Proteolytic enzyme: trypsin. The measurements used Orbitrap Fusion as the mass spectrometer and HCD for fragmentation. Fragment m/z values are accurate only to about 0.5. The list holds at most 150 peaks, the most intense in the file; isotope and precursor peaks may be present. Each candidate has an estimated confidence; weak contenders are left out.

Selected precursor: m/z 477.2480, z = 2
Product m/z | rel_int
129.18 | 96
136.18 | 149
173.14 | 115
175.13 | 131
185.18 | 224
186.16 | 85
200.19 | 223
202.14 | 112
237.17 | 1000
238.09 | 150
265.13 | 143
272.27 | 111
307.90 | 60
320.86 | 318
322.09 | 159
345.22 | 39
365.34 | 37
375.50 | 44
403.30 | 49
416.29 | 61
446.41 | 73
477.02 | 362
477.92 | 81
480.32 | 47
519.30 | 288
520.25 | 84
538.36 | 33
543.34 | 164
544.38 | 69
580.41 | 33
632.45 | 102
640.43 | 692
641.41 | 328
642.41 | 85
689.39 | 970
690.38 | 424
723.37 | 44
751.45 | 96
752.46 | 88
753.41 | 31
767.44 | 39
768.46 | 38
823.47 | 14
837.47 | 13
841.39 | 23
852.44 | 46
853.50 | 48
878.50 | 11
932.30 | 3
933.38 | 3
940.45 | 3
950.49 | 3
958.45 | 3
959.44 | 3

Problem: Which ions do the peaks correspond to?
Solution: 175.13 [y1+], 416.29 [y4+], 519.30 [y5+], 632.45 [y6+], 689.39 [y7+], 345.22 [y7++], 852.44 [y8+], 265.13 [b2+], 538.36 [b5+], 237.17 [a2+], 136.18 [Y immonium], 690.38 [y7+ iso1]

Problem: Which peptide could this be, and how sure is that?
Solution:
  TYGICGAIR, very strong

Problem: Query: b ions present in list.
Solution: b2 and b5.

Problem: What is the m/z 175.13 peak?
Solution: Peak at m/z 175.13, assigned y1+: the last residue (R), charge 1+.

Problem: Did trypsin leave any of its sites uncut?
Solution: None present.